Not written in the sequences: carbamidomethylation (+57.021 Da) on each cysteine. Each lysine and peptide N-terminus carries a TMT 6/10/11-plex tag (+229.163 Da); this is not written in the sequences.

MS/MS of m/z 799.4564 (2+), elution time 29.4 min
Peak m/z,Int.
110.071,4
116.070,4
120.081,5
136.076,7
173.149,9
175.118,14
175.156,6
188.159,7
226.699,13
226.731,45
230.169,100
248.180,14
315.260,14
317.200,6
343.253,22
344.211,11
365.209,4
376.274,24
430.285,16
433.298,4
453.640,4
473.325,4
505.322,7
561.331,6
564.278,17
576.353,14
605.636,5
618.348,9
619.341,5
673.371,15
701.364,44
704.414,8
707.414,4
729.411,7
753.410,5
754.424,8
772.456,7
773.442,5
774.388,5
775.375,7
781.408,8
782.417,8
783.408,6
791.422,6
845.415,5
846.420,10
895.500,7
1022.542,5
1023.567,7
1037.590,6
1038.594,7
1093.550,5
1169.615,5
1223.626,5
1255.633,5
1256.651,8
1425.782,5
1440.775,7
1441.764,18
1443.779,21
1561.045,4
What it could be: {"LSMGYLQAEK": "90%"}
Modified residues: only the fixed ones
Formula: C66[13C]8H122N14[15N]2O20S
Calculated mass: 1596.8951 Da
Precursor mass error: +2.0 ppm
Matched intensity: 40%
Backbone bonds with an ion: 9 of 9
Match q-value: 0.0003
Neutral mass: 1596.898 Da
Annotation: 230.17 (intact tag), 376.27 (y1), 343.25 (b1), 430.29 (b2), 576.35 (y3), 315.26 (a1), 618.35 (b4), 781.41 (b5), 704.41 (y4), 136.08 (Y immonium), 1038.59 (y7 13C), 505.32 (y2), 1037.59 (y7), 561.33 (b3), 619.34 (b4 13C), 1022.54 (b7), 1255.63 (y9), 753.41 (a5)

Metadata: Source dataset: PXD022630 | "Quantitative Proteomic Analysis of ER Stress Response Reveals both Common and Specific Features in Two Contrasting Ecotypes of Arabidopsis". Sampled organism(s): Arabidopsis thaliana. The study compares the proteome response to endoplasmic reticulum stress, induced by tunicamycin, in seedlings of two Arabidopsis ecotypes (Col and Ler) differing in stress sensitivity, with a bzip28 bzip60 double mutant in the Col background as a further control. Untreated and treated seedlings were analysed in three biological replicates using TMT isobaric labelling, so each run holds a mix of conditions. Conditions of this sample: material: whole seedlings. For digestion, trypsin was used. For these measurements the instrument was Q Exactive and fragmentation was done by HCD.